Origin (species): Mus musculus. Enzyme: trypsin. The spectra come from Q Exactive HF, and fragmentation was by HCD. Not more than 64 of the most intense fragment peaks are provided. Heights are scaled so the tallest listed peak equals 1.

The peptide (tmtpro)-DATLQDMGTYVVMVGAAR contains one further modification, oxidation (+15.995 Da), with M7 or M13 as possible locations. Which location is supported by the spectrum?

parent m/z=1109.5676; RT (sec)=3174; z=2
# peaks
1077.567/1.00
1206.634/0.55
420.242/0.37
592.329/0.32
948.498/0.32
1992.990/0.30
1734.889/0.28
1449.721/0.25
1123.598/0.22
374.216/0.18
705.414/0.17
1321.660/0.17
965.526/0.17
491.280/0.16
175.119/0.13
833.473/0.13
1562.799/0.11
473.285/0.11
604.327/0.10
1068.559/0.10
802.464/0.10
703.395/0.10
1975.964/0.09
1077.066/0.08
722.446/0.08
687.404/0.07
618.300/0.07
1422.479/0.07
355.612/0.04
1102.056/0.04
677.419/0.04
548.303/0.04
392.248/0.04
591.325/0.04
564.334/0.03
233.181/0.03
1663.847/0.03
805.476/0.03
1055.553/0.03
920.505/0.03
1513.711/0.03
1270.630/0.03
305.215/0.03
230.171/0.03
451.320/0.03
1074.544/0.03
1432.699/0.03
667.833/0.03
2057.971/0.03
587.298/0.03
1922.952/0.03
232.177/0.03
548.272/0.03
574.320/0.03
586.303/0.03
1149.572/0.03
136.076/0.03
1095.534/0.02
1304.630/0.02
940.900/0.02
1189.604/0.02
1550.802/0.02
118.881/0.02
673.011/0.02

Evidence: y6 at 604.327, y9 at 965.526 and y11 at 1123.598. Fits M7. Does not fit M13. The peptide is (tmtpro)-DATLQDM(ox)GTYVVMVGAAR; the site is M7.

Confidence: 0.99
Assigned peaks: 136.076 = imm(Y), 175.119 = y1, 305.215 = tag ion, 374.216 = y4, 392.248 = a1, 420.242 = b1, 473.285 = y5, 491.280 = b2, 564.334 = a3, 574.320 = b3-18, 587.298 = y6-17, 592.329 = b3, 604.327 = y6, 677.419 = a4, 687.404 = b4-18, 703.395 = y7, 705.414 = b4, 802.464 = y8, 805.476 = a5, 833.473 = b5, 920.505 = a6, 948.498 = b6, 965.526 = y9, 1077.567 = precursor-64^2+, 1095.534 = b7, 1123.598 = y11, 1189.604 = b9-64, 1206.634 = y12-64, 1270.630 = y12, 1321.660 = y13-64, 1449.721 = y14-64, 1513.711 = y14, 1550.802 = b12-64, 1562.799 = y15-64, 1663.847 = y16-64, 1734.889 = y17-64